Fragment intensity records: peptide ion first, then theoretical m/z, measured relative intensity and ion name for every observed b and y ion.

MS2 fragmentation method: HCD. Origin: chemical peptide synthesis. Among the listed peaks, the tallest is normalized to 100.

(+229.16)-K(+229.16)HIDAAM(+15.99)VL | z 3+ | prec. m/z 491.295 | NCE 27
132.102 9 y1
231.170 12 y2
419.289 2 b3++
476.803 6 b4++
512.321 7 b5++
547.840 60 b6++
621.357 100 b7++
670.892 23 b8++

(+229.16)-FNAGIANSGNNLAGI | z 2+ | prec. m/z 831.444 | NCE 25
132.102 4 y1
189.123 8 y2
260.160 12 y3
373.245 8 y4
377.239 4 b1
487.287 4 y5
491.282 12 b2
562.319 12 b3
619.340 12 b4
732.424 100 b5
745.384 8 y8
803.461 84 b6
859.427 4 y9
917.504 52 b7
930.464 4 y10
1004.536 20 b8
1061.558 12 b9
1175.601 12 b10
1289.644 16 b11
1402.728 8 b12

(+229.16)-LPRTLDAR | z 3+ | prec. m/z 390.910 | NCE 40
175.119 32 y1
246.156 100 y2
298.708 9 b3++
343.254 46 b1
349.232 4 b4++
361.183 11 y3
405.774 3 b5++
414.738 3 y7++
463.287 14 b6++
474.267 5 y4
575.315 8 y5
697.456 1 b4

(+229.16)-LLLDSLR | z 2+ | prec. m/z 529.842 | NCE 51
175.119 100 y1
288.203 9 y2
343.254 70 b1
375.235 60 y3
456.338 59 b2
490.262 7 y4
569.422 17 b3
603.346 3 y5
684.449 52 b4
716.430 4 y6
771.481 4 b5

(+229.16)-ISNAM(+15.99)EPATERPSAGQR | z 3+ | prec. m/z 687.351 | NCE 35
175.119 32 y1
343.254 23 b1
360.199 3 y3
386.215 21 y7++
430.286 9 b2
431.236 3 y4
450.736 6 y8++
501.260 3 y9++
518.268 3 y5
536.778 2 y10++
544.329 19 b3
585.305 100 y11++
615.321 40 y6
649.826 8 y12++
723.366 4 b11++
758.862 1 y14++
762.402 8 b5
771.422 3 y7
815.884 2 y15++
850.927 1 b14++
859.400 9 y16++
879.438 2 b15++
891.444 19 b6
943.467 6 b16++
1169.602 3 y11
1289.625 1 b10

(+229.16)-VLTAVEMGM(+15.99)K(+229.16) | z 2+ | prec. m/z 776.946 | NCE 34
329.239 100 b1
376.276 31 y1
442.323 60 b2
523.311 3 y2
543.370 40 b3
580.333 12 y3
614.407 42 b4
711.373 13 y4
713.476 36 b5
840.416 13 y5
842.518 32 b6
939.484 7 y6
973.559 12 b7
1010.521 8 y7
1030.580 8 b8
1111.569 11 y8
1177.616 2 b9
1224.653 14 y9

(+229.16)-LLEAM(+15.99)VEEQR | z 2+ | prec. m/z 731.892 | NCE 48
175.119 79 y1
303.178 88 y2
343.254 100 b1
432.220 21 y3
456.338 47 b2
561.263 7 y4
585.381 65 b3
656.418 49 b4
660.331 7 y5
803.453 3 b5

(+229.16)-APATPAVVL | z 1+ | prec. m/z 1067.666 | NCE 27
301.207 35 b1
398.260 3 b2
469.297 16 b3
498.329 18 y5
570.345 100 b4
599.376 3 y6
738.435 17 b6
767.466 32 y8
837.503 43 b7
936.572 35 b8

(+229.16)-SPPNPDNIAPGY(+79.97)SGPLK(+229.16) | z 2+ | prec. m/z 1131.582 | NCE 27
317.202 44 b1
376.276 23 y1
414.255 2 b2
586.413 9 y3
625.351 33 b4
643.434 8 y4
730.466 6 y5
819.411 7 y13++
837.430 33 b6
951.473 7 b7
973.496 100 y6
1030.517 4 y7
1064.557 23 b8
1127.570 59 y8
1135.594 44 b9
1198.607 20 y9
1311.691 3 y10
1425.734 15 y11
1532.698 1 b12
1540.761 2 y12
1619.730 1 b13
1637.814 9 y13
1886.889 3 b16
1945.962 3 y16

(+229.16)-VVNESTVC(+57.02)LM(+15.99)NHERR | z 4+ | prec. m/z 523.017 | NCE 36
166.114 3 y2++
175.119 31 y1
299.164 2 y4++
329.239 70 b1
331.220 18 y2
356.186 5 y5++
377.843 3 y8+++
428.307 70 b2
429.704 6 y6++
460.263 2 y3
486.246 16 y7++
542.350 100 b3
566.261 62 y8++
597.322 3 y4
615.795 34 y9++
666.319 38 y10++
671.393 53 b4
709.835 18 y11++
711.365 3 y5
758.425 11 b5
774.356 4 y12++
859.472 9 b6

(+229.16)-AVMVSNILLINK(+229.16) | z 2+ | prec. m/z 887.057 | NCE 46
301.207 100 b1
376.276 26 y1
400.276 94 b2
490.319 26 y2
531.316 80 b3
603.403 15 y3
630.385 34 b4
716.487 8 y4
717.417 26 b5
829.571 5 y5
831.460 49 b6
942.655 1 y6
944.544 18 b7
1057.628 7 b8